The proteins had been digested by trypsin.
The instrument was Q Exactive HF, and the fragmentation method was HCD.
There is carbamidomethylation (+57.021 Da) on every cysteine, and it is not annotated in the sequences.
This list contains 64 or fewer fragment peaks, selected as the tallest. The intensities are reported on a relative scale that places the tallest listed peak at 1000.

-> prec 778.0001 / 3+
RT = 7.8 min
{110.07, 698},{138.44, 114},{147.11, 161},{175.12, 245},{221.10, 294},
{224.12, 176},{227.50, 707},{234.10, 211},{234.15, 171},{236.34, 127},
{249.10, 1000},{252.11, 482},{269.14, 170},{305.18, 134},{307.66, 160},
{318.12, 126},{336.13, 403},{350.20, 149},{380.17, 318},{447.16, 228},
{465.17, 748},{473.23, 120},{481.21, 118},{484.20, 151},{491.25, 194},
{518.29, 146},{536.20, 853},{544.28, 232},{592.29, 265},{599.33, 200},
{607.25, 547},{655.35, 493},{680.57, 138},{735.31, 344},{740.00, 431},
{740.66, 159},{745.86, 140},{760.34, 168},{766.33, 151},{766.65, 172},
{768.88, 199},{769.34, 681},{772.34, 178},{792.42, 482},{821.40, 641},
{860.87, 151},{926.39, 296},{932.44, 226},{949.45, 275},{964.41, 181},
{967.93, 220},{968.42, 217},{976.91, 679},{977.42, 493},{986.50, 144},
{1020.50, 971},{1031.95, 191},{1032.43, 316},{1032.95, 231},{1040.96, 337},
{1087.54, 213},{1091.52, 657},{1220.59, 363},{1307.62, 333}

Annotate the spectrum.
[(175.12, "y1 +R"), (518.29, "y4 +TLE"), (655.35, "y5 +H"), (792.42, "y6 +H"), (986.50, "y8 +GH"), (1087.54, "y9 +T"), (544.28, "y9(2+)"), (860.87, "y14(2+)"), (926.39, "y15(2+) +M"), (976.91, "y16(2+) +T"), (1040.96, "y17(2+) +Q"), (252.11, "b3 +GGH"), (380.17, "b4 +Q"), (481.21, "b5 +T"), (967.93, "y16-18(2+)"), (968.42, "y16-17(2+)"), (1031.95, "y17-18(2+)"), (1032.43, "y17-17(2+)"), (234.10, "b3-18"), (224.12, "a3"), (772.34, "parent-17(3+)"), (110.07, "imm H")]

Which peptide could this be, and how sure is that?
GGHQTMESCQETGHHHTLER
Estimated confidence: secure, 99%

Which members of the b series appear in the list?
b3, b4 and b5.